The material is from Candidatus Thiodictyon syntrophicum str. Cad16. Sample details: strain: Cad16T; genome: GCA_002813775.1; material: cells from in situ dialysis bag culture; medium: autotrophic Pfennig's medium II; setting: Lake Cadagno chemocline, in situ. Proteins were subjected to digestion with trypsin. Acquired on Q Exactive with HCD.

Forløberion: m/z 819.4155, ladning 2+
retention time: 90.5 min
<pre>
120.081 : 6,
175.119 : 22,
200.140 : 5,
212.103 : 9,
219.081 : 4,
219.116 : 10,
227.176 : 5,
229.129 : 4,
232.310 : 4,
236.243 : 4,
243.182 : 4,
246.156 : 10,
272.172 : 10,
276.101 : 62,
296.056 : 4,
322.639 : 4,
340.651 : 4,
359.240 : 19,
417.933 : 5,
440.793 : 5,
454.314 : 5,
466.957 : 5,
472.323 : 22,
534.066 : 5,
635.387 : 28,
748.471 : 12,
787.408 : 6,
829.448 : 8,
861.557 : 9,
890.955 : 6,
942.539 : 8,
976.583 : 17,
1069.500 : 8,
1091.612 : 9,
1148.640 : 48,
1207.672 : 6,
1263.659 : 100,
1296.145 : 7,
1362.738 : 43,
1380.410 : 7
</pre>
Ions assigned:
175.119	y1
212.103	b3-CH4SO
219.081	AM[Oxidation] internal
227.176	LL internal
229.129	y2-NH3
246.156	y2
276.101	b3
359.240	y3
454.314	y4-H2O
472.323	y4
635.387	y5
748.471	y6
861.557	y7
976.583	y8
1091.612	y9
1148.640	y10
1263.659	y11
1362.738	y12
Peptide call: GAM[Oxidation]VDGDDLLYIIAR (firm, 99%)
Modifications: oxidation on M3
Molecular formula: C71H116N18O24S
Matched intensity: 77%
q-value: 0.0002
Protein's organism: Candidatus Thiodictyon
Stretches of unproven order: G1-M3